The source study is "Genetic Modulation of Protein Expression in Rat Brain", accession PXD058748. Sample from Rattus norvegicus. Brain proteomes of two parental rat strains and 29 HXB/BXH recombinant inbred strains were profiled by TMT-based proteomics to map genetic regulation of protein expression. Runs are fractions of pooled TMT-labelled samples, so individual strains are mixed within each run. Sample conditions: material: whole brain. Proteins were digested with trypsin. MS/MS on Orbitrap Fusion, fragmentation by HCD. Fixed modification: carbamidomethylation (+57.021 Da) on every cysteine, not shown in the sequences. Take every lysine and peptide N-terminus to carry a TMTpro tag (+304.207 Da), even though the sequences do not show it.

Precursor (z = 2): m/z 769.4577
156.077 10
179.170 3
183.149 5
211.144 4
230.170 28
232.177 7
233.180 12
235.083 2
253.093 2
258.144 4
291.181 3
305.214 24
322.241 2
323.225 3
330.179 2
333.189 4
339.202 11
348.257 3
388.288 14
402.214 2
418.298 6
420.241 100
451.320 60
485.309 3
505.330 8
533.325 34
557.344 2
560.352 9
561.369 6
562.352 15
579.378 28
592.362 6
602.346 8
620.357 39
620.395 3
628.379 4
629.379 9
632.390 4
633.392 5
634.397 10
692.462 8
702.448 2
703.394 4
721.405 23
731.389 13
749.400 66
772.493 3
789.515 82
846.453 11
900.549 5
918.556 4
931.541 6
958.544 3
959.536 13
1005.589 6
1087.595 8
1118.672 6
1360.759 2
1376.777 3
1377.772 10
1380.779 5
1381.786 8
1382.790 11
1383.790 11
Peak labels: 420.241 b1; 789.515 y4; 749.400 b4; 451.320 y1; 620.357 b3; 533.325 b2; 579.378 y2; 305.214 whole tag; 721.405 a4; 562.352 y2-NH3; 959.536 b6; 731.389 b4-H2O; 846.453 b5; 339.202 internal PLQ; 602.346 b3-H2O; 1087.595 b7; 692.462 y3; 505.330 a2; 592.362 a3; 1118.672 y7; 1005.589 y6; 561.369 y2-H2O; 931.541 a6; 183.149 internal PL-CO; 900.549 y5-H2O; 211.144 internal PL; 918.556 y5; 772.493 y4-NH3
First choice: DLSEPLQK (secure, 99%)
Modified residues: only the fixed ones
Molecular formula: C56[13C]14H118N12[15N]4O21
Theoretical neutral mass: 1536.9009 Da
Bond coverage: 7 of 7
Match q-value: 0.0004
Neutral mass: 1536.901 Da
Residues the ladder does not order: none